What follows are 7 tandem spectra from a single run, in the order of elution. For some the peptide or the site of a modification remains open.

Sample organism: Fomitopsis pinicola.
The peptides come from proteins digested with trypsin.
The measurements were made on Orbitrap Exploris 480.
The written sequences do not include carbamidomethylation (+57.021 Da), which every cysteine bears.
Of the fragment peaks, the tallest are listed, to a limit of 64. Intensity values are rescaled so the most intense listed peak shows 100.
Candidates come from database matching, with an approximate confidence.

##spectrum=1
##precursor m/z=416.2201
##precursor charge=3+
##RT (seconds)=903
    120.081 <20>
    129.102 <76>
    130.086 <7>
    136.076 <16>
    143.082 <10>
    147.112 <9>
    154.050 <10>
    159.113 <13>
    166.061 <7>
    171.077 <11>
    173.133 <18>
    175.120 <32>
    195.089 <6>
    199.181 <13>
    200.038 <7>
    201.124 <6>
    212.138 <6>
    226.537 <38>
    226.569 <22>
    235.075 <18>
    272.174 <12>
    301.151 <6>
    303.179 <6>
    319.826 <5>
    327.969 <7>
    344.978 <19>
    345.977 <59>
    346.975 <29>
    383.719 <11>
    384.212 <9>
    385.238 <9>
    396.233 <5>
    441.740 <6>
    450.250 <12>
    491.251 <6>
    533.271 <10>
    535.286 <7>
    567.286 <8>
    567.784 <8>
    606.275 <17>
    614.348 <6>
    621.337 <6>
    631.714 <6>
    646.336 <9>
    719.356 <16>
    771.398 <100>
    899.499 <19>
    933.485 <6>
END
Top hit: ISM[Oxidation]KPEELQR [near certain, 99%]
Mods: oxidation on M3 | Molecular formula: C52H91N15O18S | Error: -0.2 ppm | Backbone bonds with an ion: 6 of 9 | Observed mass: 1245.638 Da
Fragment ions:
175.120  y1
201.124  b2
303.179  y2
441.740  y7-NH3²⁺
450.250  y7²⁺
535.286  y9-CH4SO²⁺
567.286  y9²⁺
567.784  y9²⁺ M+1
771.398  y6
899.499  y7

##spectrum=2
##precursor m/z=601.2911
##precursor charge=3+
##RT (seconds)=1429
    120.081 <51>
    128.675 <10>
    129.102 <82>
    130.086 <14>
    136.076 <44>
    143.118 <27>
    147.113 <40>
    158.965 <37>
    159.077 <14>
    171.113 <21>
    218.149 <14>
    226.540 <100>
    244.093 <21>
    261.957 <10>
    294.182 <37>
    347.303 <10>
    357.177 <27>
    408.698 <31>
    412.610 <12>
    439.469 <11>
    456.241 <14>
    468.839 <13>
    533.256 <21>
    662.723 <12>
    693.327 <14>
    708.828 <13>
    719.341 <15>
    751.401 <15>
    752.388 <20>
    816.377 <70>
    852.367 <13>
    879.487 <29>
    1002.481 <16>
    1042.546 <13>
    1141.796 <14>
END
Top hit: VASKPGETSEPWGEEAK [very likely, 90%]
Mods: none | Molecular formula: C78H120N20O29 | Error: -0.9 ppm | Backbone bonds with an ion: 7 of 16 | Observed mass: 1800.851 Da
Fragment ions:
129.102  y1-H2O
130.086  y1-NH3
143.118  a2
147.113  y1
171.113  b2
218.149  y2
408.698  y7²⁺
533.256  y5
708.828  y13²⁺
719.341  y6
752.388  b8-H2O
816.377  y7

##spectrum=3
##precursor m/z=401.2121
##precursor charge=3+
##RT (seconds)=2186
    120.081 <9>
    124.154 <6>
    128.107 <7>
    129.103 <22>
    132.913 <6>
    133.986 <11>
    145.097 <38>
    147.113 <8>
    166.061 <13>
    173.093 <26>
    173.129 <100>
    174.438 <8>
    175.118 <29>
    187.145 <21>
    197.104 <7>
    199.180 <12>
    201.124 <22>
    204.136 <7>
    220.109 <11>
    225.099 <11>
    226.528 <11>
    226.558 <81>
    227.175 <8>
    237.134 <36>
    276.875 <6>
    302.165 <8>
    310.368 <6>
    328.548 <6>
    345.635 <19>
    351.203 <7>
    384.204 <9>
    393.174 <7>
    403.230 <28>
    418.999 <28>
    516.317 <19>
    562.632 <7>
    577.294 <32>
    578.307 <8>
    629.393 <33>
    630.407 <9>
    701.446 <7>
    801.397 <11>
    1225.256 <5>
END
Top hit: SLSLSHPEFGK [likely, 75%] or SLSISHPEFGK [long shot, 25%]
Observed mass: 1200.614 Da
Fragment ions under the best match:
120.081  immonium F
129.103  y1-H2O
147.113  y1
173.129  a2
201.124  b2
204.136  y2
351.203  y3
577.294  y5
801.397  y7

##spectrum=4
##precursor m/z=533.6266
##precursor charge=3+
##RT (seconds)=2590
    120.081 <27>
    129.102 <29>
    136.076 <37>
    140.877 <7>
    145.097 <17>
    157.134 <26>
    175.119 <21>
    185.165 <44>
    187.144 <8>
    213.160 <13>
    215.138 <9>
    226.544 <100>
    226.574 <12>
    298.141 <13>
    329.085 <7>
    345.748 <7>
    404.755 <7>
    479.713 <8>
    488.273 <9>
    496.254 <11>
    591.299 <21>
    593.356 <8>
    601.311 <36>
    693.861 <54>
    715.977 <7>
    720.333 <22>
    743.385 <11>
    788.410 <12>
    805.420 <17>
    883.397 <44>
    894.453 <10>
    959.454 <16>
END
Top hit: LVGGAPEAVPDVYRR [near certain, 99%]
Mods: none | Molecular formula: C71H115N21O21 | Error: +0.2 ppm | Backbone bonds with an ion: 7 of 14 | Observed mass: 1597.858 Da
Fragment ions:
136.076  immonium Y
175.119  y1
185.165  a2
213.160  b2
298.141  int(APE)
488.273  y8²⁺
593.356  y4
601.311  y10²⁺
693.861  y13²⁺
743.385  y14²⁺
788.410  y6-NH3
805.420  y6

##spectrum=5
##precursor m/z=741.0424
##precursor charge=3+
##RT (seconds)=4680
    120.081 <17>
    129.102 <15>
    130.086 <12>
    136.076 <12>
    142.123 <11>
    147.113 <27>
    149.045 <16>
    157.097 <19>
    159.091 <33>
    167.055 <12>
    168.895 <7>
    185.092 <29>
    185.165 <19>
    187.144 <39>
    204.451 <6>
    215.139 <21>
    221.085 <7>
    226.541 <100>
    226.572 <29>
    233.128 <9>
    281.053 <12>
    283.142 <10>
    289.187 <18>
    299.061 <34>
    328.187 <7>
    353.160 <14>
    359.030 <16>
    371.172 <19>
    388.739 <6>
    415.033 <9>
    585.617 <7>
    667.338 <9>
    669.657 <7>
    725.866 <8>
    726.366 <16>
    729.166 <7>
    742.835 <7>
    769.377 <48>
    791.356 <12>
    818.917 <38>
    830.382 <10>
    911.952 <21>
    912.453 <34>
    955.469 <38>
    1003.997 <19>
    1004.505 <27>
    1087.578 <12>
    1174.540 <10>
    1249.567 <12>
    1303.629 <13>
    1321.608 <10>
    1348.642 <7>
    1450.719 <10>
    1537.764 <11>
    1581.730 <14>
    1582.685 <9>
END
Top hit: ITPSWVSFTDEERLVGDAAK [near certain, 99%]
Mods: none | Molecular formula: C99H153N25O33 | Error: -0.4 ppm | Backbone bonds with an ion: 9 of 19 | Observed mass: 2220.105 Da
Fragment ions:
120.081  immonium F
129.102  y1-H2O
130.086  y1-NH3
147.113  y1
159.091  immonium W
187.144  a2
215.139  b2
289.187  y3
328.187  y7-H2O²⁺
353.160  int(PSW-H2O)
371.172  int(PSW)
725.866  y13²⁺
769.377  y14²⁺
818.917  y15²⁺
911.952  y16²⁺
912.453  y16²⁺ M+1
955.469  y17²⁺
1003.997  y18²⁺
1004.505  y18²⁺ M+1
1087.578  y10
1450.719  y13
1537.764  y14

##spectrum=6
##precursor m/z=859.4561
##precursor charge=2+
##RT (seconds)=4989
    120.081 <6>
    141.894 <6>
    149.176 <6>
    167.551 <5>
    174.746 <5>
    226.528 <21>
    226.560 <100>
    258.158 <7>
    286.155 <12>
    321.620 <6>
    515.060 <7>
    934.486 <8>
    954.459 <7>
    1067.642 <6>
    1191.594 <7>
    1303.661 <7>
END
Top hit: WVLQSAVLSGQNM[Oxidation]LR [toss-up, 60%]
Observed mass: 1716.898 Da
Fragment ions:
258.158  a2
286.155  b2
934.486  y8
1191.594  y11

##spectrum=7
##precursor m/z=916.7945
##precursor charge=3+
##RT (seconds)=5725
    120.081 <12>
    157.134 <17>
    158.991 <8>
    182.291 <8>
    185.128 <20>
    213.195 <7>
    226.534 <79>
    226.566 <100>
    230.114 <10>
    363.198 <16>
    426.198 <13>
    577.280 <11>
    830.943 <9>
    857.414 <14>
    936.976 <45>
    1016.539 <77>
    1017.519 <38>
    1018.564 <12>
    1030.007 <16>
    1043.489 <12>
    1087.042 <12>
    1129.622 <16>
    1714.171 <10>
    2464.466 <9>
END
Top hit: ALMNFLADPSFSTSHLPAGLSLDSTR [very likely, 90%]
Mods: none | Molecular formula: C121H190N32O39S | Error: +1.0 ppm | Backbone bonds with an ion: 7 of 25 | Observed mass: 2747.362 Da
Fragment ions:
120.081  immonium F
157.134  a2
185.128  b2
363.198  y3
577.280  b5
936.976  y18²⁺
1016.539  y10
1030.007  y20²⁺
1043.489  b10-NH3
1129.622  y11